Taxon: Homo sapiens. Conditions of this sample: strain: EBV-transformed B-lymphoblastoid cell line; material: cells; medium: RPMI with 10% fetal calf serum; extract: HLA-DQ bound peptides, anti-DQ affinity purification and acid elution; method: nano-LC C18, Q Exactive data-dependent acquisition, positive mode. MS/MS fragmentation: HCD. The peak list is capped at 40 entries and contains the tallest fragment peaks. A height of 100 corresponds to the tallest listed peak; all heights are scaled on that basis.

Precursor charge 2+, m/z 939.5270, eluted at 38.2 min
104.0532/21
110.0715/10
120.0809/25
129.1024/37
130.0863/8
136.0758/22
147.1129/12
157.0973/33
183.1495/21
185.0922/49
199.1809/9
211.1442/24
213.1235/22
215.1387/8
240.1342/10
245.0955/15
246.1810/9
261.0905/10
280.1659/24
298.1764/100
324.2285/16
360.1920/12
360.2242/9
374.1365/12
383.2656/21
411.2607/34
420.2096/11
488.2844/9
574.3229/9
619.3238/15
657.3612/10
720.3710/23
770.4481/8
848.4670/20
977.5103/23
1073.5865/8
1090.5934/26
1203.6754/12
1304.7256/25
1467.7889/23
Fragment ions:
* 147.1129 = y1
* 246.1810 = y2
* 360.2242 = y3
* 488.2844 = y4
* 619.3238 = y5
* 720.3710 = y6
* 848.4670 = y7
* 977.5103 = y8
* 1090.5934 = y9
* 1203.6754 = y10
* 1304.7256 = y11
* 1467.7889 = y12
* 185.0922 = b2
* 298.1764 = b3
* 411.2607 = b4
* 574.3229 = b5
* 129.1024 = y1-H2O
* 130.0863 = y1-NH3
* 280.1659 = b3-H2O
* 657.3612 = b6-H2O
* 770.4481 = b7-H2O
* 157.0973 = a2
* 383.2656 = a4
* 183.1495 = internal PL-CO
* 211.1442 = internal PL
* 215.1387 = internal TL
* 324.2285 = internal PLL
* 104.0532 = imm M
* 136.0758 = imm Y
Possible peptides:
1. SPLLYTLIEKTMQNVK (secure, 99%)
Modifications: none
Theoretical neutral mass: 1877.0332 Da
Precursor error: +3.3 ppm
Bond coverage: 14 of 15
Order not fixed by the main ion series: S1-P2